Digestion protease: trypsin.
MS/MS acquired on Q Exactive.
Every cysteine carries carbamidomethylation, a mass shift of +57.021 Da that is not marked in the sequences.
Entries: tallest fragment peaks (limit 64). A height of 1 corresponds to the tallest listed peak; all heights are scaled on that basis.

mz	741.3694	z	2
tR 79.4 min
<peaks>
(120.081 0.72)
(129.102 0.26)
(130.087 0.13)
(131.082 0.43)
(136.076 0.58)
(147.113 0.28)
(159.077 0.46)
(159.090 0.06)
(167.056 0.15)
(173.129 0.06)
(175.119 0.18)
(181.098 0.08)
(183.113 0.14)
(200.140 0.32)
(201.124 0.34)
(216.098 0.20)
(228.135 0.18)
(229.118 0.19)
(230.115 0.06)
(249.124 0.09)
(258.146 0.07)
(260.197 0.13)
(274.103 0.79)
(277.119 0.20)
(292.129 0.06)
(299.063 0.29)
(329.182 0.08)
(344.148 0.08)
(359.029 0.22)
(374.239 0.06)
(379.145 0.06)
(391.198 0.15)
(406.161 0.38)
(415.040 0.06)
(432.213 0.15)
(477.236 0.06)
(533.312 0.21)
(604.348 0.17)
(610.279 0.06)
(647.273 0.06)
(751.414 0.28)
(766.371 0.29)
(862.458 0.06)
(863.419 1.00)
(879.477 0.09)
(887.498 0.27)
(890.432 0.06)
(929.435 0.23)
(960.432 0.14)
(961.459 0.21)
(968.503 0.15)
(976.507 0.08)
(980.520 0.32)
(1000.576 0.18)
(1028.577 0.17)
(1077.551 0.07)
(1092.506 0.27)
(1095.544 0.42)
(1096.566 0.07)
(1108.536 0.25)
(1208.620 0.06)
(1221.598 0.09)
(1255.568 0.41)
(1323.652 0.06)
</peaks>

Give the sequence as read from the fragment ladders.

A precursor at m/z 741.3694 with charge 2+ means a neutral mass of 1480.724 Da.

From a start of water plus a proton (19.018), the y ions read from the C-terminal end:
y1 147.113: +128.095 = K
y2 260.197: +113.084 = L/I
y4 533.312: +273.115 = possibly C(+57.02) + L/I, or S + W (order not shown)
y5 604.348: +71.036 = A
y6 751.414: +147.066 = F
y7 879.477: +128.063 = Q
y8 980.520: +101.043 = T
y9 1095.544: +115.024 = D
y10 1208.620: +113.076 = L/I
y11 1323.652: +115.032 = D
Final y -> MH+: 158.08 = possibly A + S, or G + T (order not shown)

b ladder, starting at 1.007 for a proton, read from the N-terminus:
b2 159.077: +158.070 = possibly A + S, or G + T (order not shown)
b3 274.103: +115.026 = D

Reading, N- to C-terminus: [158.070 Da]DLDTQFA[273.115 Da]LK (unresolved stretches are given as masses). I and L are not distinguished.

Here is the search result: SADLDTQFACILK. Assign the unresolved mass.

Gap 158.070 -> SA (158.069)
Gap 273.115 -> C[Carbamidomethyl]I (273.115)
The whole peptide comes to 1480.723 Da, against 1480.724 measured.

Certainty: confident, 99%
Ion assignments:
274.103 b3
120.081 F immonium
159.077 b2
131.082 a2
1095.544 y9
980.520 y8
147.113 y1
751.414 y6
129.102 y1-H2O
533.312 y4
604.348 y5
130.087 y1-NH3
260.197 y2
879.477 y7
1077.551 y9-H2O
1208.620 y10
1323.652 y11
862.458 y7-NH3
379.145 internal-FAC
Another precursor seems to contribute: NLYYYFVESER, 2+, precursor 741.85. Ions: y1 175.119, b2 228.135, b3 391.198, y6 766.371, y7 929.435, b8 1092.506, y9 1255.568